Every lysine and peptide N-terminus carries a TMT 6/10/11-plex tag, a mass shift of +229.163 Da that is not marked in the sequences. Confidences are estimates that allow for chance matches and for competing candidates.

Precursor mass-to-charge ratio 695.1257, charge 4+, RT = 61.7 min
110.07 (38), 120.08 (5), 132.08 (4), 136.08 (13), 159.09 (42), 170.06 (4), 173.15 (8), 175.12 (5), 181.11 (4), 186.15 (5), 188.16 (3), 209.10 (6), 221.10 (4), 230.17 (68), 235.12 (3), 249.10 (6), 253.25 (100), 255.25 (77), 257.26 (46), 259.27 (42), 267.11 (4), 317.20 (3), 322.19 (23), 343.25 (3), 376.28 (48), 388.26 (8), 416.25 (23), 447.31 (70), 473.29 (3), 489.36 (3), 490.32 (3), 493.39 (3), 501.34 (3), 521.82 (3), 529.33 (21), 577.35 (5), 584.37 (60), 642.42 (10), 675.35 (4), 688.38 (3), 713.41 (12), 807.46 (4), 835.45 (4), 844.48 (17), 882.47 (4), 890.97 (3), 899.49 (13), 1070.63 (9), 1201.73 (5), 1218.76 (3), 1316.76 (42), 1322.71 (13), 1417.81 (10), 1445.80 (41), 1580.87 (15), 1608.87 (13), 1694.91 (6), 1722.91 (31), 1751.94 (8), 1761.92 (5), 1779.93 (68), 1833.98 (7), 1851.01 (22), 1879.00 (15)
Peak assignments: {"y1": 376.28, "y2": 447.31, "y3": 584.37, "y4": 713.41, "y5": 899.49, "b1": 416.25, "b2": 529.33, "b3": 642.42, "b5": 844.48, "b6": 1201.73, "b7": 1316.76, "b8": 1445.80, "b9": 1608.87, "b10": 1722.91, "b11": 1779.93, "b12": 1879.00, "y5-NH3": 882.47, "b11-H2O": 1761.92, "a1": 388.26, "a2": 501.34, "a8": 1417.81, "a9": 1580.87, "a10": 1694.91, "a11": 1751.94, "a12": 1851.01, "internal HA-CO": 181.11, "internal HA": 209.10, "internal EH-H2O": 249.10, "internal EH": 267.11, "internal DK": 473.29, "internal SDKD": 675.35, "immonium H": 110.07, "immonium Y": 136.08, "immonium W": 159.09, "tag ion": 230.17}
Peptide: WILSDKDEYNGVWEHAK - confident
Mass error: -2.0 ppm | Source protein: Calnexin homolog (KIW84_071049, A0A9D4ZT44) | Position in protein: 49-65 | Organism: Pisum sativum | Order taken from the database: S4-D5

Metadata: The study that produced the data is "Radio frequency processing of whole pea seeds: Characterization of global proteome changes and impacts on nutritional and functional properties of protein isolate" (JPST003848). The analysed material came from Lathyrus oleraceus subsp. oleraceus. Experimental condition: material: seed protein isolate. The protease used was trypsin. Instrument used: Q Exactive.